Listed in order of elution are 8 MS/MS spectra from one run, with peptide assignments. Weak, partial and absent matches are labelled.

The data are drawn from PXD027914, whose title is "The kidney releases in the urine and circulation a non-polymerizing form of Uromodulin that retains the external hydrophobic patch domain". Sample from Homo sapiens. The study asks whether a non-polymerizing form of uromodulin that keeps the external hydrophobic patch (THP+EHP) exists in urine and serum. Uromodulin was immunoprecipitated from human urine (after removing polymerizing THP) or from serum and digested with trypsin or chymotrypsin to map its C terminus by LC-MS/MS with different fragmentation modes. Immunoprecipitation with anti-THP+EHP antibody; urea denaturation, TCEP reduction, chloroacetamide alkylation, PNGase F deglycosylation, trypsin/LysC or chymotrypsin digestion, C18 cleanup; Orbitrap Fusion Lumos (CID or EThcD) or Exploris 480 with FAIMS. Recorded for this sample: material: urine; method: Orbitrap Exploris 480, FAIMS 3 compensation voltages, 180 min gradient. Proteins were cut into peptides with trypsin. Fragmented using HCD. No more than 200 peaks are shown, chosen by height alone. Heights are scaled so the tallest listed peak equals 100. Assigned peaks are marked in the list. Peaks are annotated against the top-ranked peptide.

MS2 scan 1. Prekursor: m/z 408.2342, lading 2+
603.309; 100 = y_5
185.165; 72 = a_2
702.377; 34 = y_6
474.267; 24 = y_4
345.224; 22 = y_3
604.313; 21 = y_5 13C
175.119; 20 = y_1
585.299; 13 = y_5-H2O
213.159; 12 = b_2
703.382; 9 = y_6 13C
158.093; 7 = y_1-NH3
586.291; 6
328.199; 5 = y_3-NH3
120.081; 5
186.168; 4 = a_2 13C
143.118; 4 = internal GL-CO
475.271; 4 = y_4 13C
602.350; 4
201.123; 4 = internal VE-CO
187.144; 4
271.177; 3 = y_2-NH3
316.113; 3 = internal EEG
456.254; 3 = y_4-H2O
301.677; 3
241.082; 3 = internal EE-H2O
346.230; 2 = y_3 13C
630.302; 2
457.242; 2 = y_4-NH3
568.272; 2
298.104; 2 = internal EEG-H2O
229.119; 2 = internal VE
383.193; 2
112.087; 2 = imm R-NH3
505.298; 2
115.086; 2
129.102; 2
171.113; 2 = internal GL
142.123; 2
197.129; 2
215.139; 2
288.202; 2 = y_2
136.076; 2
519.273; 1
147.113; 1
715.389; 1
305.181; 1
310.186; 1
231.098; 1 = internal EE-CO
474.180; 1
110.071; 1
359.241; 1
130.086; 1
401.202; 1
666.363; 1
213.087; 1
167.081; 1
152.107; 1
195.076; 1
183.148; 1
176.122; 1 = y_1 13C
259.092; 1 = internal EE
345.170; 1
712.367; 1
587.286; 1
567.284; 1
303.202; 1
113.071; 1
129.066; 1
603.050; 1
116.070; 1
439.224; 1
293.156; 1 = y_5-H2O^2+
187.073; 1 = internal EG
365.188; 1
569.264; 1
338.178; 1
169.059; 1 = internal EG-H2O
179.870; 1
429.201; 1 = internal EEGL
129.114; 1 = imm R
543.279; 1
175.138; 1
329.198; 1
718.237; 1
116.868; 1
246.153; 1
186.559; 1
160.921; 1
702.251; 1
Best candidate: LVEEGLR (high, 99%)
Elemental formula: C35H62N10O12 | Precursor mass error: -1.2 ppm | Share of listed intensity explained: 84% | Order not shown by the fragments: none

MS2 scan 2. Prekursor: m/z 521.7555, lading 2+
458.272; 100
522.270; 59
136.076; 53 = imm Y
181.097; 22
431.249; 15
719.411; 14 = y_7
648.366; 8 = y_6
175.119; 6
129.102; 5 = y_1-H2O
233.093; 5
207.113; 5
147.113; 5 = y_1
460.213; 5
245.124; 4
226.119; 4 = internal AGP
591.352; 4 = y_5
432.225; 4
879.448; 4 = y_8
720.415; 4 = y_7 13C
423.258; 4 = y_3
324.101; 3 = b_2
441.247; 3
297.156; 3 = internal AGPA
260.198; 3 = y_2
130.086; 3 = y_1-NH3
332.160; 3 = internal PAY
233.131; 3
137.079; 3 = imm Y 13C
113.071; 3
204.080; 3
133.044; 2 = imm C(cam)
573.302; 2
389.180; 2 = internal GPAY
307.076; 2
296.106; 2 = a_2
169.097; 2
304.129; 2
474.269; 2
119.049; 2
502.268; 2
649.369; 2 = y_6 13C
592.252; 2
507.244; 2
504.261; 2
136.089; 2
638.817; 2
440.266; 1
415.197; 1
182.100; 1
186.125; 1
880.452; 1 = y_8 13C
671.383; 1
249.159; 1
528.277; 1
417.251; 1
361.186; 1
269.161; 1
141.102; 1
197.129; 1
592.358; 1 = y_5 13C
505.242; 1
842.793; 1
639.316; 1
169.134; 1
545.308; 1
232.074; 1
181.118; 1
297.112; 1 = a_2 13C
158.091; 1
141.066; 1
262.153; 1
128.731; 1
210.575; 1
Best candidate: YC[+57.0215]AGPAYLK (high, 99%)
Elemental formula: C48H71N11O13S | Precursor mass error: +1.0 ppm | Share of listed intensity explained: 32% | Order not shown by the fragments: P5-A6

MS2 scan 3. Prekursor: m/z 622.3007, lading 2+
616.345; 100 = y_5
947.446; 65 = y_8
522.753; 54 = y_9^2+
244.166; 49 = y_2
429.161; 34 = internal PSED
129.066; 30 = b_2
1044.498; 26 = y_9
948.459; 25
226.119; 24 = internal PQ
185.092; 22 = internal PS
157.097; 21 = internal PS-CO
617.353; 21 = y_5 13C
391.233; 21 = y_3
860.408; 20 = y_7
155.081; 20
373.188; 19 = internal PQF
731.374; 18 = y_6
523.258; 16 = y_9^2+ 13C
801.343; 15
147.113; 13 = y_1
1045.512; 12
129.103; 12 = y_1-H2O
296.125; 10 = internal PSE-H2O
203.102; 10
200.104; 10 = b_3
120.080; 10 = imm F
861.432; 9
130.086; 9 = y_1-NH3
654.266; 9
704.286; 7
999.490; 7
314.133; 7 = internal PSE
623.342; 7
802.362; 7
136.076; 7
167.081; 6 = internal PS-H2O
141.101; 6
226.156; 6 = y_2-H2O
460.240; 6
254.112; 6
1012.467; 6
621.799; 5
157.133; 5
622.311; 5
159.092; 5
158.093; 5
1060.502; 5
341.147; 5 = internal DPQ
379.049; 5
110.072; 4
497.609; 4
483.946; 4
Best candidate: AGAPSEDPQFPK (high, 99%)
Elemental formula: C55H82N14O19 | Precursor mass error: -1.0 ppm | Share of listed intensity explained: 75% | Order not shown by the fragments: A1-G2, P8-Q9

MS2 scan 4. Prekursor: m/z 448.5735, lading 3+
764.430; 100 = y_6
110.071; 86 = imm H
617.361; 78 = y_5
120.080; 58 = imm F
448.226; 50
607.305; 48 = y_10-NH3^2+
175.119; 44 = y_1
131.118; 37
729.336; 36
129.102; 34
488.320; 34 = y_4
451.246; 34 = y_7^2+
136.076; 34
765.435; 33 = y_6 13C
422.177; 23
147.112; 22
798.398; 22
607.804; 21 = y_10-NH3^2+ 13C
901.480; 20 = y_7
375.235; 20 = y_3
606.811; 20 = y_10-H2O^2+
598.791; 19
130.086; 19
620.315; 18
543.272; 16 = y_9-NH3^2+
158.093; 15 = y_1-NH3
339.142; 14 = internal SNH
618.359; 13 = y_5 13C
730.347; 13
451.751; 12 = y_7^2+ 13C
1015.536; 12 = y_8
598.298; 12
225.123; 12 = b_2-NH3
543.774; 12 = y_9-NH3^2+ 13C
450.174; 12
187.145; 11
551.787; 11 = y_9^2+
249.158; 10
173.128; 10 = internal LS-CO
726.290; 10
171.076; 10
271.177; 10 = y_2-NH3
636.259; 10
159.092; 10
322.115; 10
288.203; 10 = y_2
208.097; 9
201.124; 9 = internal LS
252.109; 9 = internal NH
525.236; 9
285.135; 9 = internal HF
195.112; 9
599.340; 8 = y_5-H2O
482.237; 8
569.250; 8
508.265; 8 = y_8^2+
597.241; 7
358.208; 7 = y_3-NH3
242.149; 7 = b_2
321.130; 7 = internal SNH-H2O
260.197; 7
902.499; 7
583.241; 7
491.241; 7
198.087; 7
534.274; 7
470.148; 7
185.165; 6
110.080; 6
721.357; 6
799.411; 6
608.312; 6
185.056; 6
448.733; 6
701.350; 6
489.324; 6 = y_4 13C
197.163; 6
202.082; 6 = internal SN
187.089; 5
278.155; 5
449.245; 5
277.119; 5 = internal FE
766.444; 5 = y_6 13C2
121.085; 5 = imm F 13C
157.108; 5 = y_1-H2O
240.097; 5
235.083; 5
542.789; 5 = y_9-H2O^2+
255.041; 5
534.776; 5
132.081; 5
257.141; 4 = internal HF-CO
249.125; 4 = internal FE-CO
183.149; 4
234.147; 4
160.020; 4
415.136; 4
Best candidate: LQSNHFELSLR (high, 99%)
Elemental formula: C59H94N18O18 | Precursor mass error: -0.5 ppm | Share of listed intensity explained: 57% | Order not shown by the fragments: L1-Q2

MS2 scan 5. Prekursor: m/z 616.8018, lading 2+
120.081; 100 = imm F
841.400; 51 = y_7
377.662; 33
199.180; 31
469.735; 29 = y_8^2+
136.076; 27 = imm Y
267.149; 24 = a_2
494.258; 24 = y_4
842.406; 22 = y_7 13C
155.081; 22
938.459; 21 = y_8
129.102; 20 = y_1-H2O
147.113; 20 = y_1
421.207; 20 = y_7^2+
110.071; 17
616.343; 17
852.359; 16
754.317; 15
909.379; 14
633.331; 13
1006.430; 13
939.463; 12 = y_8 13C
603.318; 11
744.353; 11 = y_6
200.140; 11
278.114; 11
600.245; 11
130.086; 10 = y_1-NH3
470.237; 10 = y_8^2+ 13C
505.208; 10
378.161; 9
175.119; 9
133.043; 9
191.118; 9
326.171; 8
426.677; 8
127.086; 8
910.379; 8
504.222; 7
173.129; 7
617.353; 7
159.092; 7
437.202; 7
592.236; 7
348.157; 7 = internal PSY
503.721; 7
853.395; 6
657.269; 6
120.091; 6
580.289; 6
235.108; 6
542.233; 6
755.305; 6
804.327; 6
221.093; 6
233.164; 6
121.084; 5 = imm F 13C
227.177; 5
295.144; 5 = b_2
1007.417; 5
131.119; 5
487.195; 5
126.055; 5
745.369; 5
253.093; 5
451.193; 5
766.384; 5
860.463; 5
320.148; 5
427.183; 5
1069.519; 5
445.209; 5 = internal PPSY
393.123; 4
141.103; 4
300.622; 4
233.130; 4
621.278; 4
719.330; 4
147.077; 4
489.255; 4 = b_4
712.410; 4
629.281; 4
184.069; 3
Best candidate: FFPPSYPSYK (high, 98%)
Elemental formula: C63H81N11O15 | Precursor mass error: -1.9 ppm | Share of listed intensity explained: 45% | Order not shown by the fragments: S5-Y6, P7-Y9

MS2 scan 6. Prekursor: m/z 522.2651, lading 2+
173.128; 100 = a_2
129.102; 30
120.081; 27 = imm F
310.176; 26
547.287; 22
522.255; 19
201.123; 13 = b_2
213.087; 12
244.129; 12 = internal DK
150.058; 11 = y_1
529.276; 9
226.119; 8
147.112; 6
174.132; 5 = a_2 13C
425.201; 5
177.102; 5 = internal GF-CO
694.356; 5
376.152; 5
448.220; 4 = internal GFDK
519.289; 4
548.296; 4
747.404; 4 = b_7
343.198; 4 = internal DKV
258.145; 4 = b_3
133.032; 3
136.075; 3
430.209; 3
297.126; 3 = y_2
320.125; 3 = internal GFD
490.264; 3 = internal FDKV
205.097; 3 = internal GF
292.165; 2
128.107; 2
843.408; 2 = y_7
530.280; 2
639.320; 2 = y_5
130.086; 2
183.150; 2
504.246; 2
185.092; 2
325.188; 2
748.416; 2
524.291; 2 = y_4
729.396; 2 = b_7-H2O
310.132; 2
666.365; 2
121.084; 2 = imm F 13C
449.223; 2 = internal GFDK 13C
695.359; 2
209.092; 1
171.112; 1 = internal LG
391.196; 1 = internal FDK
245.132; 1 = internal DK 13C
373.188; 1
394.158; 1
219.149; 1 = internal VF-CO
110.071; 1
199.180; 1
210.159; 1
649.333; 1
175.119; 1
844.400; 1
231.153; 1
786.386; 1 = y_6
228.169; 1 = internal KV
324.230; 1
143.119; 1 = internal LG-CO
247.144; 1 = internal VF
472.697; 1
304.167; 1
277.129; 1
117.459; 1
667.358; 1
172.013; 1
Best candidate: SLGFDKVFM (medium, 80%); none of these (very low, 20%)

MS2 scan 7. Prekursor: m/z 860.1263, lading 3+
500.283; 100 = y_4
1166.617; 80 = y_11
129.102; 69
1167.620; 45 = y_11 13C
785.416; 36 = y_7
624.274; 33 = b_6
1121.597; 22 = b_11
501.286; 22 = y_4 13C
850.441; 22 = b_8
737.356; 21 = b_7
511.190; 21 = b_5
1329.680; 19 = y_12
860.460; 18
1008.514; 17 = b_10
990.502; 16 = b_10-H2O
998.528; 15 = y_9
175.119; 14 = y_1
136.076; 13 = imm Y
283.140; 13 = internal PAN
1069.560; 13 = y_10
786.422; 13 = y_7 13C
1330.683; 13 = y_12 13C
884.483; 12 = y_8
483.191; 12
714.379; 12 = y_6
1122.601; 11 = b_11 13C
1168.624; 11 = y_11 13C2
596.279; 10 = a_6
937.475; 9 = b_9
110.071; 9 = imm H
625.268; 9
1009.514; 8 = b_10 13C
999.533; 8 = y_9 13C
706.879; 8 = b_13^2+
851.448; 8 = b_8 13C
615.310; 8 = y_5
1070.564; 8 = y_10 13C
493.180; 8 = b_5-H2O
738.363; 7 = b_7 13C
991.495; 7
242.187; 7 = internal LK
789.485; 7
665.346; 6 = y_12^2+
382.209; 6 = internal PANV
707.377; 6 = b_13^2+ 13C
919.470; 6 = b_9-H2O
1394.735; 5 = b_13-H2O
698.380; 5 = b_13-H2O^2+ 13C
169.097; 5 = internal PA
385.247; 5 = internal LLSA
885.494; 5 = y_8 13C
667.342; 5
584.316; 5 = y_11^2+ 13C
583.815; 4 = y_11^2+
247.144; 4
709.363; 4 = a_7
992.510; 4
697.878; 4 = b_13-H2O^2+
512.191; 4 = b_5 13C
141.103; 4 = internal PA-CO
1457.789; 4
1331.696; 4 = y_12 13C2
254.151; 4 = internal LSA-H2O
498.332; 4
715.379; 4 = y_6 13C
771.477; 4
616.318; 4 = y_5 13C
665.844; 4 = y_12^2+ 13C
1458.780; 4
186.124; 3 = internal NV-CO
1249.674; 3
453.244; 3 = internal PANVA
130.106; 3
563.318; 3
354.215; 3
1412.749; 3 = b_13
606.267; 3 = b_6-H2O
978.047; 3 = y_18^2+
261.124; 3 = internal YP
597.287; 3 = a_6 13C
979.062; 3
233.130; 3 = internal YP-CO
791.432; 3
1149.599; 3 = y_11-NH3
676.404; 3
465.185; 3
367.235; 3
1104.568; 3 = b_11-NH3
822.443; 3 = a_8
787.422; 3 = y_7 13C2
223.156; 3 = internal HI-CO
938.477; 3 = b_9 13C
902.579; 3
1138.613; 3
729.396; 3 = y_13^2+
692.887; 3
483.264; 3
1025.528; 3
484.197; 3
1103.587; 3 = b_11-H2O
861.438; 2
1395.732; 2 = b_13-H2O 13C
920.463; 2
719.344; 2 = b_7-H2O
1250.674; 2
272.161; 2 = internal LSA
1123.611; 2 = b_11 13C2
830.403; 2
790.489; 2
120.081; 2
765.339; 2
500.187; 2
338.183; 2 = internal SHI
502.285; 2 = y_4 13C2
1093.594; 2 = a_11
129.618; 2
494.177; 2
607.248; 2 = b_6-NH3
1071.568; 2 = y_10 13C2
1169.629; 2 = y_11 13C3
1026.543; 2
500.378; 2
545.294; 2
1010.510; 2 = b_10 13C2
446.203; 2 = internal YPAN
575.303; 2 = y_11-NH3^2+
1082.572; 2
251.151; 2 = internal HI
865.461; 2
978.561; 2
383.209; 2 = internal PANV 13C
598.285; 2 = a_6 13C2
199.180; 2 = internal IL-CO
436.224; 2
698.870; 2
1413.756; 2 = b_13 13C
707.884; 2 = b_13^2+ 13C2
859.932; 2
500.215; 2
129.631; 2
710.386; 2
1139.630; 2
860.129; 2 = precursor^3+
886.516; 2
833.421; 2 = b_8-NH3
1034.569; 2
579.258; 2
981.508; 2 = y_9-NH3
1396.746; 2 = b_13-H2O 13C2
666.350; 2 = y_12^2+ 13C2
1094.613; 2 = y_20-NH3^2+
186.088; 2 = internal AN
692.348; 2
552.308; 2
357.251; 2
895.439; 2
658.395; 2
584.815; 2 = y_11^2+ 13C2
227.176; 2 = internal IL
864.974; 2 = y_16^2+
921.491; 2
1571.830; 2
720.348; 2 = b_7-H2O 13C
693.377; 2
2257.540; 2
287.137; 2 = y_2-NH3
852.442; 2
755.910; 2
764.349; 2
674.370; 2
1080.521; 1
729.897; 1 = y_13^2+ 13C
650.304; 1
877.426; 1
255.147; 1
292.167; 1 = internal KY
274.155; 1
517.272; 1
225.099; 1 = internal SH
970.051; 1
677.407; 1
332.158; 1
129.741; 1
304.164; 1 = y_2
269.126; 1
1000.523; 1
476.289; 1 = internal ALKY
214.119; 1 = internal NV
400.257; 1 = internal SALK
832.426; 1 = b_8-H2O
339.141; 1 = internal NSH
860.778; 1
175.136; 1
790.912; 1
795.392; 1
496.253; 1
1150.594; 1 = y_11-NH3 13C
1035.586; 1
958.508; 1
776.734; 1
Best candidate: GN[+0.9840]NSHILLSALKYPANVAVDPVER (low, 55%); GNN[+0.9840]SHILLSALKYPANVAVDPVER (low, 40%)
The fragments leave the site open.

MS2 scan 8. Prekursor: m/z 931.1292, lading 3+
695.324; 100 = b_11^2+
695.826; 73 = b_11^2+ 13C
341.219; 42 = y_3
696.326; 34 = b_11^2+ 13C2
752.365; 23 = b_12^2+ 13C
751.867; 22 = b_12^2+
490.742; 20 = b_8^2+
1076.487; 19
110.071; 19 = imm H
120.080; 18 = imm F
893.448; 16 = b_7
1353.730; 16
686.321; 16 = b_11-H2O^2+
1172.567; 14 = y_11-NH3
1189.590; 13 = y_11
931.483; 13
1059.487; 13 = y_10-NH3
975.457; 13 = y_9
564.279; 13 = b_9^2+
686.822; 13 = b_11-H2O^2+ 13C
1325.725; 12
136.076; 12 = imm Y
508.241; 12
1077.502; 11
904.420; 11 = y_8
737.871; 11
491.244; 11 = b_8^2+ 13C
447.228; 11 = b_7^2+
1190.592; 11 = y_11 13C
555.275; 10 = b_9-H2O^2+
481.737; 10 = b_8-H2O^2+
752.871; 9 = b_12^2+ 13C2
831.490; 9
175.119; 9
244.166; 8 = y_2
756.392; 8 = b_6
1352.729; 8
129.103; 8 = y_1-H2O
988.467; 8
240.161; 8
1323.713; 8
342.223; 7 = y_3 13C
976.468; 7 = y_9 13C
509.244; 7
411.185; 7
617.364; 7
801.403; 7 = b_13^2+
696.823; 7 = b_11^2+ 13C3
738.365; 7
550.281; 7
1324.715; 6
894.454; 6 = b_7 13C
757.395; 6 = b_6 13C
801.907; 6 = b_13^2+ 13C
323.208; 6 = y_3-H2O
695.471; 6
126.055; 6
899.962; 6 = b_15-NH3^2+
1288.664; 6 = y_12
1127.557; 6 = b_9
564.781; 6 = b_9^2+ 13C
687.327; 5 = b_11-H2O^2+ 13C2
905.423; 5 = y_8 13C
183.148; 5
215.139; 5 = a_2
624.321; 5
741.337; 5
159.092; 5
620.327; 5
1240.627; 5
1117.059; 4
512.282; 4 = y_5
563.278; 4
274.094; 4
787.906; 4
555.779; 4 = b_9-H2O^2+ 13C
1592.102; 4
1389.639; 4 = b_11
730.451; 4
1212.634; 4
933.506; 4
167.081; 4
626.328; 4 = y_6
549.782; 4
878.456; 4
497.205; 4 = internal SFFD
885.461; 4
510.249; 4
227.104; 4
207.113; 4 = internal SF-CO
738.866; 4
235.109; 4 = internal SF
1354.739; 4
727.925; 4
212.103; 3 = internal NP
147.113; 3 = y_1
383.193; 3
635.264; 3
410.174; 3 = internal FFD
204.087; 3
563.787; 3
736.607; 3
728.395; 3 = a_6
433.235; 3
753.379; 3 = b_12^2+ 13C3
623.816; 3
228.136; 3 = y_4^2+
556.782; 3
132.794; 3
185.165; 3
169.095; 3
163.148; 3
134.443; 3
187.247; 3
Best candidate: ELDREIHSFFDLVLTAYDNGNPPK with an M+1 precursor (high, 99%)
Elemental formula: C126H188N32O40 | Share of listed intensity explained: 68% | Order not shown by the fragments: E1-I6, F10-D11, L14-T15, Y17-D18